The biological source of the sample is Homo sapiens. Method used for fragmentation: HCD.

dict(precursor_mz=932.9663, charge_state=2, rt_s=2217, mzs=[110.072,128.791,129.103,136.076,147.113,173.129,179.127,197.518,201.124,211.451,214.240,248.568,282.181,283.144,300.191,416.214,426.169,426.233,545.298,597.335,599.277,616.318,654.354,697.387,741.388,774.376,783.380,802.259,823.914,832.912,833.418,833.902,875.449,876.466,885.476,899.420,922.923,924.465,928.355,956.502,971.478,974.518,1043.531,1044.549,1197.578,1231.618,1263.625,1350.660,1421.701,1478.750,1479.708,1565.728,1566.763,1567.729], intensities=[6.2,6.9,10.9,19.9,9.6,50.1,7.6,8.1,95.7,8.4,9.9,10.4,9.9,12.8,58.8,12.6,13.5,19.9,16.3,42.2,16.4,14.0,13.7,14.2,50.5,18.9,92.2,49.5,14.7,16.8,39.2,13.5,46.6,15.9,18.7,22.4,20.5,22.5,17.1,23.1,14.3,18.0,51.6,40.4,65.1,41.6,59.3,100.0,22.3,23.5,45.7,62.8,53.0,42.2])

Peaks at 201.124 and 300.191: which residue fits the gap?
Difference 99.067, in line with valine (V) (residue mass 99.068).

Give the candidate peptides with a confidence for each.
1) SLVSGASGYSATSTSSFKK (confident, 99%)

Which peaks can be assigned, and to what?
147.113 (y1), 697.387 (y6), 885.476 (y8), 956.502 (y9), 1043.531 (y10), 1263.625 (y12), 1350.660 (y13), 1421.701 (y14), 1565.728 (y16), 783.380 (y16 2+), 832.912 (y17 2+), 201.124 (b2), 300.191 (b3), 129.103 (y1-H2O), 774.376 (y16-H2O 2+), 823.914 (y17-H2O 2+), 282.181 (b3-H2O), 426.233 (b5-H2O), 173.129 (a2), 924.465 (p-NH3 2+), 136.076 (imm(Y))